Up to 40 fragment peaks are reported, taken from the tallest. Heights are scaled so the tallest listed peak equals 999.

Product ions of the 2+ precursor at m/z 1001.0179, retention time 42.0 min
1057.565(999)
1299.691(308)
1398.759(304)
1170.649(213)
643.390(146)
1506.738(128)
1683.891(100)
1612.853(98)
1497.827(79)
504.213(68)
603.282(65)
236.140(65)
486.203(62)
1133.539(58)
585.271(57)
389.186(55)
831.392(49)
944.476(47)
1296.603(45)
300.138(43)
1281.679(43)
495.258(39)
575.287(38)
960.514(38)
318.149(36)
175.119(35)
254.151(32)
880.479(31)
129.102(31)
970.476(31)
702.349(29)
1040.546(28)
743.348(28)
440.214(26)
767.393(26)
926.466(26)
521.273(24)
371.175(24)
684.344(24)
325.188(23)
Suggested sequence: (+42.01)-M(+15.99)KADVVEIPTTDVQLGAR
Conf.: tentative
Not ruled out: M(+15.99)K(+42.01)ADVVEIPTTDVQLGAR (speculative)
Measured neutral mass: 2000.021 Da
Fragment assignments for the first candidate: 175.119 = y1, 254.151 = b2-64, 300.138 = b2-18, 318.149 = b2, 325.188 = b3-64, 371.175 = b3-18, 389.186 = b3, 440.214 = b4-64, 486.203 = b4-18, 504.213 = b4, 521.273 = b9(2+), 575.287 = a5, 585.271 = b5-18, 603.282 = b5, 643.390 = y6, 684.344 = b6-18, 702.349 = b6, 767.393 = b7-64, 831.392 = b7, 880.479 = b8-64, 926.466 = b8-18, 944.476 = b8, 960.514 = y9, 1040.546 = y10-17, 1057.565 = y10, 1170.649 = y11, 1281.679 = y12-18, 1299.691 = y12, 1398.759 = y13, 1497.827 = y14, 1612.853 = y15, 1683.891 = y16

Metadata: organism=Prevotella intermedia ATCC 25611 = DSM 20706. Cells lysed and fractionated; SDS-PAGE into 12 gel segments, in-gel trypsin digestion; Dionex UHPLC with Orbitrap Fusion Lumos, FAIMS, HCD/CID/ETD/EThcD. Recorded for this sample: strain: ATCC 25611. Protease: trypsin. The instrument used was Orbitrap Fusion Lumos.